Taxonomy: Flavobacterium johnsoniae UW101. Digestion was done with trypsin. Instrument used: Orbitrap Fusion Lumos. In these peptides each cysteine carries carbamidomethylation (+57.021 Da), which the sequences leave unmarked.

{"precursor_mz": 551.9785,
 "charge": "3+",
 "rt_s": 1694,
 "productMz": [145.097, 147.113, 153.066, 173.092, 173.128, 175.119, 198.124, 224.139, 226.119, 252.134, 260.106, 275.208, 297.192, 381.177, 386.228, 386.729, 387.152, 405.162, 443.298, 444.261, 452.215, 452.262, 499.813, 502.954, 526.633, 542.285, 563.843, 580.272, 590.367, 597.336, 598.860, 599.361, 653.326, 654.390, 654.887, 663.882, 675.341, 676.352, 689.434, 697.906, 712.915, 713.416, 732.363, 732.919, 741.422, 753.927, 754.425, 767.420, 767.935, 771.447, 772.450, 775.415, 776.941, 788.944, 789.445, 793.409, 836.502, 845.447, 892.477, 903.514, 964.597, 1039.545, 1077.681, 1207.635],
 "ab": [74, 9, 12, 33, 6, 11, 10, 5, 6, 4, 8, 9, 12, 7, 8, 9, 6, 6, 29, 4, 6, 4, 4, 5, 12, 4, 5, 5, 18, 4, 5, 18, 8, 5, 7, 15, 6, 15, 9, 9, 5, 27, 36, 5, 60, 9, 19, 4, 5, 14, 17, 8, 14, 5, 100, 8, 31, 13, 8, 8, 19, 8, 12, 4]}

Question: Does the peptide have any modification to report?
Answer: Negative.

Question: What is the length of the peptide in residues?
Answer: It contains 15 residues.

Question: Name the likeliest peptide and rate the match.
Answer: TASSTELKFVFPAKK
Posterior probability: 0.99
Next best: none

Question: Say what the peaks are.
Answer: [(145.097, "a2"), (147.113, "y1"), (173.092, "b2"), (275.208, "y2"), (297.192, "int. PAK"), (405.162, "int. SSTE"), (443.298, "y4"), (444.261, "int. FPAK"), (590.367, "y5"), (654.390, "y11++"), (654.887, "y11++ iso1"), (689.434, "y6"), (697.906, "y12++"), (741.422, "y13++"), (767.935, "y14-H2O++"), (776.941, "y14++"), (836.502, "y7"), (964.597, "y8"), (1077.681, "y9")]

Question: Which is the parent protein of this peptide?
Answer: Hypothetical lipoprotein (Fjoh_1698, A5FJ83), residues 139 to 153.

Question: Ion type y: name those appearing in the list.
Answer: y1, y2, y4, y5, y6, y7, y8, y9, y11, y12, y13 and y14.

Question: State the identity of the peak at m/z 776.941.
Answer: The annotation at m/z 776.941 is y14++, which stands for the last 14 residues (ASSTELKFVFPAKK), charge 2+.